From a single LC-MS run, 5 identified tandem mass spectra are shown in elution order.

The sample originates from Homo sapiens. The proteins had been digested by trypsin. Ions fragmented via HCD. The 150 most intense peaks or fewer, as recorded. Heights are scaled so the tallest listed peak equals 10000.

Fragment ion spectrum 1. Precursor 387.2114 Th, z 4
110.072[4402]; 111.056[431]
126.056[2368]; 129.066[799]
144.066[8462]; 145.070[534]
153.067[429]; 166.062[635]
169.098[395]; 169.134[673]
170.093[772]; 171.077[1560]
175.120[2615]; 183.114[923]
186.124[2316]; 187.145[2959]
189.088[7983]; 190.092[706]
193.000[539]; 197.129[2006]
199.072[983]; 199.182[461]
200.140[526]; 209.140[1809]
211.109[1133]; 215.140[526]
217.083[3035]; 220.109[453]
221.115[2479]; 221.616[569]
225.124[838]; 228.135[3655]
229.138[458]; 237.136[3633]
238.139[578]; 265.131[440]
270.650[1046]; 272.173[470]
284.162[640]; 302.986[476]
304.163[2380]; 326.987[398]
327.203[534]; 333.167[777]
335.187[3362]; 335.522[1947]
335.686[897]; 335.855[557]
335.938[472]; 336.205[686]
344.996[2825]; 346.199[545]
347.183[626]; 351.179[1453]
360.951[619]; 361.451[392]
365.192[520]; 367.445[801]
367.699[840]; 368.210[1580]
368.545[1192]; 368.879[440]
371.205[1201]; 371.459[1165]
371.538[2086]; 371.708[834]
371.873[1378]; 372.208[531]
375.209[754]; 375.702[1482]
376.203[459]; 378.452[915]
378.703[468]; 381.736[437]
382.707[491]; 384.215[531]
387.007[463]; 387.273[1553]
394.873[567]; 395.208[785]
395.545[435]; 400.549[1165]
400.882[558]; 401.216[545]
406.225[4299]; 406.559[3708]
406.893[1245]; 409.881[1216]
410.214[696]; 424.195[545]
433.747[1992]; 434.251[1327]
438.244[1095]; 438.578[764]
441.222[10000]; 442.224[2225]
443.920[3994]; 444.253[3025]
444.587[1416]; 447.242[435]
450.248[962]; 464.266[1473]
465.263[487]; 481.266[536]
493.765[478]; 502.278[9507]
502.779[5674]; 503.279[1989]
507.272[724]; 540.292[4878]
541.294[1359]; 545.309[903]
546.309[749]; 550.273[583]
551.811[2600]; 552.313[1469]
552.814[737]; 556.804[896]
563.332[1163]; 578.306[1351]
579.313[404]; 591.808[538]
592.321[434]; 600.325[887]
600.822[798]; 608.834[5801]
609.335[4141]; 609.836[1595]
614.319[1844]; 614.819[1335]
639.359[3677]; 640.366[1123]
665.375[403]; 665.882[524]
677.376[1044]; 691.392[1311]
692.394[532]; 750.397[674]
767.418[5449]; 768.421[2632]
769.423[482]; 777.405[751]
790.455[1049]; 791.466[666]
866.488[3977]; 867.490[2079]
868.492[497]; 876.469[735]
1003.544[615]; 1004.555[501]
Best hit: DTLNVHVQVVHER (firm, 99%)
Interpreted peaks: 110.072 [immonium H], 175.120 [y1], 187.145 [internal TL-CO], 189.088 [a2], 190.092 [a2 13C], 197.129 [internal TL-H2O], 199.072 [b2-H2O], 200.140 [internal LN-CO], 209.140 [internal VH-CO], 215.140 [internal TL], 217.083 [b2], 221.115 [y3++], 221.616 [y3++ 13C], 228.135 [internal LN], 229.138 [internal LN 13C], 237.136 [internal VH], 238.139 [internal VH 13C], 270.650 [y4++], 304.163 [y2], 327.203 [internal LNV], 335.187 [y8+++], 335.522 [y8+++ 13C], 335.855 [y8+++ 13C2], 336.205 [internal VHV], 351.179 [internal NVH], 365.192 [internal HVQ], 368.210 [y9+++], 368.545 [y9+++ 13C], 368.879 [y9+++ 13C2], 375.209 [y6-H2O++], 375.702 [y6-NH3++], 376.203 [y6-NH3++ 13C], 382.707 [parent-H2O++++], 384.215 [y6++], 406.225 [y10+++], 406.559 [y10+++ 13C], 406.893 [y10+++ 13C2], 424.195 [y3-NH3], 433.747 [y7++], 434.251 [y7++ 13C], 441.222 [y3], 442.224 [y3 13C], 443.920 [y11+++], 444.253 [y11+++ 13C], 444.587 [y11+++ 13C2], 450.248 [internal NVHV], 464.266 [internal LNVH], 493.765 [y8-NH3++], 502.278 [y8++], 502.779 [y8++ 13C], 503.279 [y8++ 13C2], 540.292 [y4], 541.294 [y4 13C], 551.811 [y9++], 552.313 [y9++ 13C], 552.814 [y9++ 13C2], 600.325 [y10-NH3++], 600.822 [y10-NH3++ 13C], 608.834 [y10++], 609.335 [y10++ 13C], 609.836 [y10++ 13C2], 639.359 [y5], 640.366 [y5 13C], 665.375 [y11++], 665.882 [y11++ 13C], 750.397 [y6-NH3], 767.418 [y6], 768.421 [y6 13C], 769.423 [y6 13C2], 866.488 [y7], 867.490 [y7 13C], 868.492 [y7 13C2], 1003.544 [y8], 1004.555 [y8 13C]

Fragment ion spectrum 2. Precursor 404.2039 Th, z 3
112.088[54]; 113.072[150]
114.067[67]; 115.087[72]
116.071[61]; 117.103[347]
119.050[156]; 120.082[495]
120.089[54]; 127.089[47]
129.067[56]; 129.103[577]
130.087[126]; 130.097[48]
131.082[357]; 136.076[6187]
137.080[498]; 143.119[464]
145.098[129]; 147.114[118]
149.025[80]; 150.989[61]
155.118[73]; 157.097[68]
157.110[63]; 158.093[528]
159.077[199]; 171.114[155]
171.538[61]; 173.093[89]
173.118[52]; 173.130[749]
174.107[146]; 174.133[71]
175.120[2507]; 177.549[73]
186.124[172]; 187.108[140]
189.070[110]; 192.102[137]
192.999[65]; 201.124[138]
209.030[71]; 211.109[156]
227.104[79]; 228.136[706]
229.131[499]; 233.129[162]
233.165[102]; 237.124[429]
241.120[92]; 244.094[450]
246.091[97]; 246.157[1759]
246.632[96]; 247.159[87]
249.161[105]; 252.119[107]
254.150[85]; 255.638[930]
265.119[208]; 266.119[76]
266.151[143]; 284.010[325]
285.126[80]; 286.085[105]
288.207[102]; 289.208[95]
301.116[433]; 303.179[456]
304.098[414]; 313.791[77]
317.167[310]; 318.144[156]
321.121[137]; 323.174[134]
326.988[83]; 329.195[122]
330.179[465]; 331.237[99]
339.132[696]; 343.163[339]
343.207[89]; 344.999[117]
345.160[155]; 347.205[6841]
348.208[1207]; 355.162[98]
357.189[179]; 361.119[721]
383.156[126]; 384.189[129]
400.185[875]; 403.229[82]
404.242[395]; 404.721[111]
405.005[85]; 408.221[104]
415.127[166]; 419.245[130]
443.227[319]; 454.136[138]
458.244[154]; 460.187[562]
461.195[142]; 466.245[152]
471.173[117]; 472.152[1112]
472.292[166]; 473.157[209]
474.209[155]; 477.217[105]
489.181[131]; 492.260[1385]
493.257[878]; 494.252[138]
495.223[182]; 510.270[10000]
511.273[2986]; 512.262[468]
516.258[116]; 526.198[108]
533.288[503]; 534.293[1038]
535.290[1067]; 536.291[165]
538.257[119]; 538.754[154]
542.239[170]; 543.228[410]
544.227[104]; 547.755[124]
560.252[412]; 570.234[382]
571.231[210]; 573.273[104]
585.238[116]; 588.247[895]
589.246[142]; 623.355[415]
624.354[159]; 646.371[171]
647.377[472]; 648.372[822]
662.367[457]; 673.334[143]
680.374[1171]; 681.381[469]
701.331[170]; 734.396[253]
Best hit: VQDGMGLYTAR (firm, 99%)
Interpreted peaks: 112.088 [immonium R-NH3], 136.076 [immonium Y], 137.080 [immonium Y 13C], 143.119 [internal GL-CO], 145.098 [internal TA-CO], 157.110 [y1-H2O], 158.093 [y1-NH3], 171.114 [internal GL], 173.093 [internal TA], 174.107 [y3++], 175.120 [y1], 189.070 [internal GM], 211.109 [b2-NH3], 228.136 [b2], 229.131 [y2-NH3], 237.124 [internal YT-CO], 244.094 [internal QD], 246.091 [internal GMG], 246.157 [y2], 246.632 [y4-H2O++], 247.159 [y2 13C], 255.638 [y4++], 265.119 [internal YT], 301.116 [internal QDG], 303.179 [y5-H2O++], 304.098 [internal DGM], 329.195 [y3-H2O], 330.179 [y3-NH3], 343.163 [b3], 347.205 [y3], 348.208 [y3 13C], 361.119 [internal DGMG], 383.156 [b4-NH3], 400.185 [b4], 492.260 [y4-H2O], 510.270 [y4], 511.273 [y4 13C], 547.755 [y10-NH3++], 560.252 [a6], 570.234 [b6-H2O], 588.247 [b6], 589.246 [b6 13C], 623.355 [y5], 624.354 [y5 13C], 662.367 [y6-H2O], 673.334 [a7], 680.374 [y6], 681.381 [y6 13C], 701.331 [b7]

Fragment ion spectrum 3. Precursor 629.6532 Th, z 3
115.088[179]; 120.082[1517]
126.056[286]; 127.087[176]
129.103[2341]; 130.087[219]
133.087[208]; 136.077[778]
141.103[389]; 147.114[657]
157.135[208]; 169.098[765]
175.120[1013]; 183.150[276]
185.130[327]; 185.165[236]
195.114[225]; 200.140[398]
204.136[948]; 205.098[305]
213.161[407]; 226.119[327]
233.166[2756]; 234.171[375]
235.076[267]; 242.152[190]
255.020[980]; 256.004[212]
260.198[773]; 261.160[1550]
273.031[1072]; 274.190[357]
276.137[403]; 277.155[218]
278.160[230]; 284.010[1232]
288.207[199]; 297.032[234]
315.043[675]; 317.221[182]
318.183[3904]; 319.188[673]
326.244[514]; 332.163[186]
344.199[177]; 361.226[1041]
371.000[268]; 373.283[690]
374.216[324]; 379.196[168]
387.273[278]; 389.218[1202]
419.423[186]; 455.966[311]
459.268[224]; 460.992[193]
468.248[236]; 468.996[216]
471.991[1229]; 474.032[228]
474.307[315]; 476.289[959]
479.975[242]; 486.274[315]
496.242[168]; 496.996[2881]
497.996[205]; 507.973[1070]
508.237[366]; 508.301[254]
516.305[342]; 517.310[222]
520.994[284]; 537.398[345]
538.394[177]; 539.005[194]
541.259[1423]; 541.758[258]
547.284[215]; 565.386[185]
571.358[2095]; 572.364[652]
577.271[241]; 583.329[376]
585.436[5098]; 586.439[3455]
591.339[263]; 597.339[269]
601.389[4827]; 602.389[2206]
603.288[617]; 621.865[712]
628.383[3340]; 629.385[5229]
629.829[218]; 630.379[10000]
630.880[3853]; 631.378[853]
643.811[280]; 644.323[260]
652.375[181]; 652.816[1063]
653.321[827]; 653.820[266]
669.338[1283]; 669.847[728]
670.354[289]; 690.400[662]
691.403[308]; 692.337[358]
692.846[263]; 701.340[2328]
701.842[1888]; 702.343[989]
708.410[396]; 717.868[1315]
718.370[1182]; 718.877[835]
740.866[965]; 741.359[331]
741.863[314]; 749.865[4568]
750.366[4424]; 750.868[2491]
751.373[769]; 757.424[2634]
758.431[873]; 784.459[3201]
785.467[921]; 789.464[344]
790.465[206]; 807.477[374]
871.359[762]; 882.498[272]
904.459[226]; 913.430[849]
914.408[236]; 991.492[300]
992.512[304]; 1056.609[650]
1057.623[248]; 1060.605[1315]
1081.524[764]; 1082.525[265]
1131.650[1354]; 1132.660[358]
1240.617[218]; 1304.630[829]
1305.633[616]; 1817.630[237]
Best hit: IFGAPPPSESM[Oxidation]EGPSLVR (firm, 99%)
Interpreted peaks: 120.082 [immonium F], 175.120 [y1], 226.119 [internal GAP], 233.166 [a2], 234.171 [a2 13C], 261.160 [b2], 274.190 [y2], 276.137 [internal FGA], 318.183 [b3], 319.188 [b3 13C], 361.226 [a4], 379.196 [internal PPPS], 387.273 [y3], 389.218 [b4], 474.307 [y4], 486.274 [b5], 496.242 [y9++], 571.358 [y5], 572.364 [y5 13C], 583.329 [b6], 643.811 [y12-H2O++], 652.816 [y12++], 653.321 [y12++ 13C], 653.820 [y12++ 13C2], 669.338 [y13-CH4SO++], 692.337 [y13-H2O++], 701.340 [y13++], 701.842 [y13++ 13C], 702.343 [y13++ 13C2], 717.868 [y14-CH4SO++], 718.370 [y14-CH4SO++ 13C], 718.877 [y14-CH4SO++ 13C2], 740.866 [y14-H2O++], 741.359 [y14-NH3++], 741.863 [y14-NH3++ 13C], 749.865 [y14++], 750.366 [y14++ 13C], 750.868 [y14++ 13C2], 751.373 [y14++ 13C3], 757.424 [y7], 758.431 [y7 13C], 904.459 [y8], 991.492 [y9], 1240.617 [y12-CH4SO], 1304.630 [y12], 1305.633 [y12 13C]

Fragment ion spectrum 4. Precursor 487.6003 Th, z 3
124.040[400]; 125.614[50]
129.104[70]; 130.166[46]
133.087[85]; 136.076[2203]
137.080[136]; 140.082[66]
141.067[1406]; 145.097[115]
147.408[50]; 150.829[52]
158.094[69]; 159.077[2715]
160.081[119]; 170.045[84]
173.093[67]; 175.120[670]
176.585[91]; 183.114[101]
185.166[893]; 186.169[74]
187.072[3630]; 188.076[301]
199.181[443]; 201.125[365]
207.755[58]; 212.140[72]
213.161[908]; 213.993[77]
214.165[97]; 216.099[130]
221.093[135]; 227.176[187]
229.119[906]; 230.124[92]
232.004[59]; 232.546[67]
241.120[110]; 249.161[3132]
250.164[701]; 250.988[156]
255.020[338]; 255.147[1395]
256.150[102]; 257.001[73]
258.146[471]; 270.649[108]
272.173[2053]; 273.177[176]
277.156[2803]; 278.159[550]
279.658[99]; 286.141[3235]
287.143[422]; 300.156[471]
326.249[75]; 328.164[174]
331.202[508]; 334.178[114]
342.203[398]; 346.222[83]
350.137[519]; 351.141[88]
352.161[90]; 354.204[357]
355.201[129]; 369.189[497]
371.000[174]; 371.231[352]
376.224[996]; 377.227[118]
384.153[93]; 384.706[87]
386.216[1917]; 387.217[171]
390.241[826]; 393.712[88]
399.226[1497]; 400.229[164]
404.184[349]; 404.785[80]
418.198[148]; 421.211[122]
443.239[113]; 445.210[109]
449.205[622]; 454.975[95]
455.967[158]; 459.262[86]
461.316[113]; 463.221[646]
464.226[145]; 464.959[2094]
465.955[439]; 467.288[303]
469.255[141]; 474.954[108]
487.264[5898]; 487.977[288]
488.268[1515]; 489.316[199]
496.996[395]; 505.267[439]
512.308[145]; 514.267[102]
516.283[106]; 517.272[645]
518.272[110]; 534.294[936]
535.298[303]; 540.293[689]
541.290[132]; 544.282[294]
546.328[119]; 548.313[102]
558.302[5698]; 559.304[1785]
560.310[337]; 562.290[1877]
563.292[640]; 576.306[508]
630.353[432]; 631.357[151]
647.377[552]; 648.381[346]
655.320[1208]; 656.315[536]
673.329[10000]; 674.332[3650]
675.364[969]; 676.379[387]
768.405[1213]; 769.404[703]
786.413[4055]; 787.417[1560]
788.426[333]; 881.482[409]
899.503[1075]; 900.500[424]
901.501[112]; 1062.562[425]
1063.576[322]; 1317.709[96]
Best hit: GEVLYILDATNPR (firm, 99%)
Interpreted peaks: 136.076 [immonium Y], 137.080 [immonium Y 13C], 145.097 [internal AT-CO], 158.094 [y1-NH3], 159.077 [a2], 160.081 [a2 13C], 173.093 [internal AT], 175.120 [y1], 185.166 [internal VL-CO], 186.169 [internal VL-CO 13C], 187.072 [b2], 188.076 [b2 13C], 199.181 [internal IL-CO], 201.125 [internal EV-CO], 213.161 [internal VL], 214.165 [internal VL 13C], 216.099 [internal TN], 227.176 [internal IL], 229.119 [internal EV], 230.124 [internal EV 13C], 249.161 [internal LY-CO], 250.164 [internal LY-CO 13C], 255.147 [y2-NH3], 256.150 [y2-NH3 13C], 258.146 [a3], 270.649 [y5-H2O++], 272.173 [y2], 273.177 [y2 13C], 277.156 [internal LY], 278.159 [internal LY 13C], 279.658 [y5++], 286.141 [b3], 287.143 [b3 13C], 300.156 [internal LDA], 328.164 [y6-H2O++], 342.203 [internal EVL], 369.189 [y3-NH3], 371.231 [a4], 376.224 [internal VLY], 377.227 [internal VLY 13C], 384.706 [y7-H2O++], 386.216 [y3], 387.217 [y3 13C], 390.241 [internal LYI], 393.712 [y7++], 399.226 [b4], 400.229 [b4 13C], 469.255 [y4-H2O], 505.267 [internal EVLY], 534.294 [a5], 535.298 [a5 13C], 540.293 [y5-H2O], 544.282 [b5-H2O], 558.302 [y5], 559.304 [y5 13C], 560.310 [y5 13C2], 562.290 [b5], 563.292 [b5 13C], 655.320 [y6-H2O], 673.329 [y6], 674.332 [y6 13C], 768.405 [y7-H2O], 769.404 [y7-H2O 13C], 786.413 [y7], 787.417 [y7 13C], 788.426 [y7 13C2], 881.482 [y8-H2O], 899.503 [y8], 900.500 [y8 13C], 901.501 [y8 13C2], 1062.562 [y9]

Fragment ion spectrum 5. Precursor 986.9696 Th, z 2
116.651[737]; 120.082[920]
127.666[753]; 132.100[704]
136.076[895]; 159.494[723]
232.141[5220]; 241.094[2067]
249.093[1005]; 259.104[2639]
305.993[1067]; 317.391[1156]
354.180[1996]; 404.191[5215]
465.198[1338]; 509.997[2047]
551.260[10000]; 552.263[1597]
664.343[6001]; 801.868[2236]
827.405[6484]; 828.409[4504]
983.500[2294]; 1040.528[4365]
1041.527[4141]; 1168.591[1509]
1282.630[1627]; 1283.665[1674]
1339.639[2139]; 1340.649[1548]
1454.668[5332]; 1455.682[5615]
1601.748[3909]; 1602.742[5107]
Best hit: GNSIFN[Deamidated]GNQGGVYIFGDGR (firm, 99%)
Interpreted peaks: 120.082 [immonium F], 136.076 [immonium Y], 232.141 [y2], 241.094 [b3-H2O], 259.104 [b3], 354.180 [b4-H2O], 404.191 [y4], 551.260 [y5], 552.263 [y5 13C], 664.343 [y6], 827.405 [y7], 828.409 [y7 13C], 983.500 [y9], 1040.528 [y10], 1041.527 [y10 13C], 1168.591 [y11], 1282.630 [y12], 1339.639 [y13], 1340.649 [y13 13C], 1454.668 [y14], 1455.682 [y14 13C], 1601.748 [y15], 1602.742 [y15 13C]